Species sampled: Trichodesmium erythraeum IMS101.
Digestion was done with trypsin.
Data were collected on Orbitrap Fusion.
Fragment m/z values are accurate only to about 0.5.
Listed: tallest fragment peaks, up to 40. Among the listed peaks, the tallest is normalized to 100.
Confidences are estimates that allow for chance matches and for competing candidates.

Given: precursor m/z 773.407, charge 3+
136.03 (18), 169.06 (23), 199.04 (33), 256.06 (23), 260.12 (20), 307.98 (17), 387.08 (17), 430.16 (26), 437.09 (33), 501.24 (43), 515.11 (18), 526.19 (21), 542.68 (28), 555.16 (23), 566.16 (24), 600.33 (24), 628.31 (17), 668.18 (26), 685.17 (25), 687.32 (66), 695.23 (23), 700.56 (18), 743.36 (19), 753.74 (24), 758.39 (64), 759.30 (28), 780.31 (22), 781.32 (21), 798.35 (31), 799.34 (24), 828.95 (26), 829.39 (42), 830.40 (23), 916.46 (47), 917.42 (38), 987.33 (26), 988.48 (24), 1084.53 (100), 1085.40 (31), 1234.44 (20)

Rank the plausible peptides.
LLASNEGIFC[Carbamidomethyl]EPASAASVAGLLK
Certainty: 99%

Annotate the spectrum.
mz,ion
260.12,y2
430.16,y4
501.24,y5
600.33,y6
687.32,y7
758.39,y8
829.39,y9
916.46,y10
1084.53,y12
542.68,y12^2
628.31,b6
685.17,b7
798.35,b8
1234.44,b11
668.18,b7-NH3
780.31,b8-H2O
199.04,a2
759.30,y8 isotope
830.40,y9 isotope
1085.40,y12 isotope

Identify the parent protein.
Threonine synthase (Tery_0140, Q11A39), residues 297 to 319.

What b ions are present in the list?
b6, b7, b8 and b11.